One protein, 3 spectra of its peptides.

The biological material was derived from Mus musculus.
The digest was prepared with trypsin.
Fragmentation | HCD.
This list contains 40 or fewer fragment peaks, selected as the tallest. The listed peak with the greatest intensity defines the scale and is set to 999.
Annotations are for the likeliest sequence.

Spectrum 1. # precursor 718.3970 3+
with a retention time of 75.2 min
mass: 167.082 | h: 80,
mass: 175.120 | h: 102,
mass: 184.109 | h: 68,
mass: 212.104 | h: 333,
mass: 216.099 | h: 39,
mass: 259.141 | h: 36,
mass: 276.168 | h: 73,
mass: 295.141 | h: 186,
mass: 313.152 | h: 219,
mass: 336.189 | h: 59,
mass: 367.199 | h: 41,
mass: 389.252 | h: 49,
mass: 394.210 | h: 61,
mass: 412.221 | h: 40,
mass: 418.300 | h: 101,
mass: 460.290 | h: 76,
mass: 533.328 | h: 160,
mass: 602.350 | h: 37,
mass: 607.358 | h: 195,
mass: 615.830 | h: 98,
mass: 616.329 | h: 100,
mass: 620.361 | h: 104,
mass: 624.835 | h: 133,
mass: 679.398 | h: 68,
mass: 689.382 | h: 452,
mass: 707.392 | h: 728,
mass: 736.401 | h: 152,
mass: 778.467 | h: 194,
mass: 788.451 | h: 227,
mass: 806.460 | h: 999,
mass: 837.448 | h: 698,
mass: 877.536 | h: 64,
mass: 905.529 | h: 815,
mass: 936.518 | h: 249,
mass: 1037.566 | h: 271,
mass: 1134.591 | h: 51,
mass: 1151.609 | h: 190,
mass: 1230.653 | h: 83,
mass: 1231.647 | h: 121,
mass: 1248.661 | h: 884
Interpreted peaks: y1 (175.12), internal PN-28 (184.11), internal PN (212.10), internal NT (216.10), y2-17 (259.14), y2 (276.17), internal PNT-18 (295.14), internal PNT (313.15), y3 (389.25), internal VPNT (412.22), b1 (418.30), y4 (460.29), b2 (533.33), b3-18 (602.35), y5 (607.36), y11-18^2 (615.83), y11-18^2+i (616.33), b3 (620.36), y11^2 (624.84), a4 (679.40), b4-18 (689.38), b4 (707.39), y6 (736.40), a5 (778.47), b5-18 (788.45), b5 (806.46), y7 (837.45), a6 (877.54), b6 (905.53), y8 (936.52), y9 (1037.57), y10-17 (1134.59), y10 (1151.61), y11-18 (1230.65), y11-17 (1231.65), y11 (1248.66)
Hits:
#1 [+304.2071]-LDSSVVPNTVTEFAITR (confidence 0.99)

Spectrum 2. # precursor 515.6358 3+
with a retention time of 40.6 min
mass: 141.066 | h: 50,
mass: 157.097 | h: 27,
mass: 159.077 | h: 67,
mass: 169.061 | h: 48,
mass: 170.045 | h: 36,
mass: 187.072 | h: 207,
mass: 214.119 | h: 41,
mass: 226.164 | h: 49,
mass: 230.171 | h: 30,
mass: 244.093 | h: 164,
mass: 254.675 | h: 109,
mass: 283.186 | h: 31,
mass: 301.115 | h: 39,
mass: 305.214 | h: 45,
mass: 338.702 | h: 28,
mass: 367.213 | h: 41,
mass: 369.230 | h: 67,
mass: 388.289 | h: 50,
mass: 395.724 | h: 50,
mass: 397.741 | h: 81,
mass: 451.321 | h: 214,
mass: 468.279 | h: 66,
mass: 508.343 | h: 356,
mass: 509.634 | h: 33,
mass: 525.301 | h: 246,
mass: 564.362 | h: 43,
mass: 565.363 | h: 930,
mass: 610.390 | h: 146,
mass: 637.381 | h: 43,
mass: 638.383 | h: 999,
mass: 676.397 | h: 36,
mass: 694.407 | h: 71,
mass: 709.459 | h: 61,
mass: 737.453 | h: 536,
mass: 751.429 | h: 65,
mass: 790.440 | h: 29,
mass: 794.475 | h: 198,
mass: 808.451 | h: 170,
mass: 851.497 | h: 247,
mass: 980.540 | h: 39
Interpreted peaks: internal VG (157.10), internal GE-28 (159.08), internal GE-18 (169.06), internal GE (187.07), internal VGG (214.12), y1^2 (226.16), internal GGE (244.09), y2^2 (254.68), y3^2 (283.19), internal GGEG (301.12), whole tag (305.21), y4-18^2 (338.70), y5-18^2 (367.21), y6-18^2 (395.72), y1 (451.32), b1 (468.28), y2 (508.34), parent-18^3 (509.63), b2 (525.30), y3 (565.36), a3 (610.39), b3 (638.38), y4-18 (676.40), y4 (694.41), a4 (709.46), b4 (737.45), y5 (751.43), y6-18 (790.44), b5 (794.48), y6 (808.45), b6 (851.50), b7 (980.54)
Hits:
#1 [+304.2071]-YGLVGGEGGK[+304.2071] (confidence 0.99)

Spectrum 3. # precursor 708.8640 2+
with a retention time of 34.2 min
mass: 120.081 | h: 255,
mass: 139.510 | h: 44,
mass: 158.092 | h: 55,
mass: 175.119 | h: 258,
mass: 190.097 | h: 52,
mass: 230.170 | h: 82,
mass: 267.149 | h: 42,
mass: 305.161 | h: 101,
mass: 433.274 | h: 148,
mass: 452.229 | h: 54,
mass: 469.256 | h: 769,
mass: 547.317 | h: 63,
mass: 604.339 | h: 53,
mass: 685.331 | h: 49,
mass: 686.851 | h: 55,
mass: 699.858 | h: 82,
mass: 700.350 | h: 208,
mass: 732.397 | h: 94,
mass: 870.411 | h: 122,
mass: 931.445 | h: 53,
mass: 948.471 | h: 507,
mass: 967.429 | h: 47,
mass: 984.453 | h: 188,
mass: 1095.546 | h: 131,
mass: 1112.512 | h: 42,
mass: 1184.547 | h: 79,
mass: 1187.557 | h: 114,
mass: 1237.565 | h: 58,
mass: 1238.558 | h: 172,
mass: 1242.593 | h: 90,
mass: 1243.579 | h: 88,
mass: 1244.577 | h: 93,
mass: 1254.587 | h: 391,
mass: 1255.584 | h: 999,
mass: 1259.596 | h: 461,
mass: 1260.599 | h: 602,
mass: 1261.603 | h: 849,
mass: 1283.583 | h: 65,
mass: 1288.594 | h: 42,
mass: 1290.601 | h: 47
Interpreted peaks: imm F (120.08), y1-17 (158.09), y1 (175.12), y2-17 (305.16), b1 (433.27), y3-17 (452.23), y3 (469.26), b2 (547.32), b3 (604.34), y5 (685.33), parent-18^2 (699.86), parent-17^2 (700.35), b4 (732.40), y7 (870.41), b6-17 (931.45), b6 (948.47), y8-17 (967.43), y8 (984.45), b7 (1095.55)
Hits:
#1 [+304.2071]-QNGQTDFFR (confidence 0.99)

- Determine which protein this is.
  Tenascin-R (Tnr, Q8BYI9).

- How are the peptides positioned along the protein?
  YGLVGGEGGK (538-547), LDSSVVPNTVTEFAITR (906-922), QNGQTDFFR (1184-1192).

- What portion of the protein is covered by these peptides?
  36 of 1358 amino acid residues (3%).